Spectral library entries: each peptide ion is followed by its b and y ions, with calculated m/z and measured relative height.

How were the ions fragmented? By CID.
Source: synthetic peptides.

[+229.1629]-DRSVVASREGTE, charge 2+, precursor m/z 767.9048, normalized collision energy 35
<pre>
345.197: 14 b1
429.256: 2 b6++
472.772: 2 b7++
474.243: 1 y9++
501.298: 6 b2
550.822: 10 b8++
588.330: 3 b3
591.273: 3 y5
595.810: 100 y11++
615.344: 15 b9++
643.854: 4 b10++
678.305: 5 y6
687.399: 5 b4
694.378: 39 b11++
749.342: 25 y7
786.467: 3 b5
848.411: 6 y8
857.504: 5 b6
944.536: 2 b7
947.479: 7 y9
1034.511: 19 y10
1190.612: 7 y11
</pre>

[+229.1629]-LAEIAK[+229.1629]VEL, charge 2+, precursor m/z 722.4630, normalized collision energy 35
<pre>
343.254: 12 b1
414.291: 9 b2
515.821: 3 y7++
542.860: 49 b6++
543.334: 33 b3
592.394: 39 b7++
656.418: 100 b4
717.471: 2 y4
727.455: 6 b5
788.508: 20 y5
901.592: 21 y6
1030.635: 13 y7
1101.672: 29 y8
</pre>

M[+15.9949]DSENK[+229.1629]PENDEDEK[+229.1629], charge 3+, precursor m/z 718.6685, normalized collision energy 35
<pre>
263.070: 9 b2
350.102: 2 b3
375.198: 2 y4++
376.276: 24 y1
475.726: 22 b6++
479.144: 4 b4
489.733: 5 y6++
505.318: 22 y2
524.253: 2 b7++
588.774: 8 b8++
593.187: 6 b5
602.780: 100 y8++
620.345: 31 y3
645.795: 12 b9++
703.309: 11 b10++
749.388: 17 y4
767.830: 10 b11++
781.409: 28 y9++
825.344: 12 b12++
838.431: 21 y10++
864.415: 14 y5
889.865: 5 b13++
902.952: 17 y11++
946.468: 11 y12++
950.445: 48 b6
978.458: 15 y6
1003.981: 2 y13++
1047.498: 3 b7
1107.500: 3 y7
1204.553: 43 y8
</pre>

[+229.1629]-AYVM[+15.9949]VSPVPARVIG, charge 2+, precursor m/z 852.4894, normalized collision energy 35
<pre>
301.207: 29 b1
444.293: 14 y4
464.271: 63 b2
515.330: 4 y5
563.339: 71 b3
612.383: 72 y6
620.858: 2 y12++
702.389: 1 y13++
708.897: 43 b11++
710.374: 28 b4
711.451: 10 y7
758.431: 42 b12++
808.504: 81 y8
809.443: 52 b5
814.973: 53 b13++
895.536: 100 y9
896.475: 61 b6
993.528: 2 b7
994.604: 49 y10
1092.596: 69 b8
1141.640: 25 y11
1240.708: 16 y12
1260.686: 3 b10
1403.771: 19 y13
</pre>

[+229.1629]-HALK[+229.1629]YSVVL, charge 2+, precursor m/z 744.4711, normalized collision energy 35
<pre>
367.229: 6 b1
438.266: 5 b2
454.808: 11 b4++
536.339: 9 b5++
551.350: 5 b3
580.334: 37 y5
629.390: 62 b7++
678.924: 100 b8++
908.608: 1 b4
937.592: 6 y6
1050.676: 6 y7
1121.713: 9 y8
1257.772: 1 b7
</pre>

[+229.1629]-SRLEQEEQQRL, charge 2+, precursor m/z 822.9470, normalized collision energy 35
<pre>
473.303: 7 b2
544.320: 27 y4
551.291: 3 b7++
586.387: 7 b3
615.320: 3 b8++
664.849: 3 y10++
673.363: 30 y5
679.349: 13 b9++
715.430: 30 b4
757.400: 100 b10++
802.405: 27 y6
843.489: 7 b5
930.464: 27 y7
972.531: 30 b6
1059.506: 7 y8
1101.574: 30 b7
1172.591: 13 y9
1229.632: 3 b8
1357.691: 7 b9
</pre>

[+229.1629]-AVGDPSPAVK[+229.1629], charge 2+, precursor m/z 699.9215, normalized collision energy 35
<pre>
301.207: 6 b1
376.276: 10 y1
400.276: 5 b2
457.297: 3 b3
475.344: 6 y2
500.287: 2 y8++
572.324: 100 b4
643.434: 14 y4
669.377: 3 b5
730.466: 1 y5
756.409: 3 b6
827.519: 88 y6
924.499: 3 b8
942.546: 1 y7
999.567: 5 y8
1023.567: 5 b9
1098.636: 3 y9
</pre>

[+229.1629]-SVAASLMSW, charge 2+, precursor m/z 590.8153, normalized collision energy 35
<pre>
205.097: 30 y1
292.129: 62 y2
317.202: 3 b1
416.271: 15 b2
423.170: 26 y3
487.308: 26 b3
536.254: 15 y4
558.345: 39 b4
623.286: 8 y5
645.377: 10 b5
694.323: 7 y6
758.461: 38 b6
765.360: 8 y7
889.501: 100 b7
976.534: 72 b8
</pre>

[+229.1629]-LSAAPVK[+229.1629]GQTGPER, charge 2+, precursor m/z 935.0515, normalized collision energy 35
<pre>
343.254: 17 b1
401.214: 4 y3
430.286: 24 b2
458.236: 7 y4
501.323: 33 b3
551.314: 5 y8++
559.283: 11 y5
563.373: 2 b7++
572.361: 42 b4
591.884: 2 b8++
600.849: 2 y9++
649.375: 19 y10++
655.913: 5 b9++
669.413: 3 b5
684.893: 10 y11++
687.342: 5 y6
706.437: 4 b10++
720.412: 9 y12++
734.948: 4 b11++
744.363: 17 y7
763.928: 34 y13++
768.482: 10 b6
783.474: 11 b12++
847.996: 37 b13++
1101.621: 8 y8
1125.740: 10 b7
1182.761: 5 b8
1297.743: 100 y10
1310.820: 6 b9
1368.780: 24 y11
1411.867: 5 b10
1439.817: 13 y12
1468.889: 2 b11
1526.849: 37 y13
1565.942: 2 b12
1694.984: 25 b13
</pre>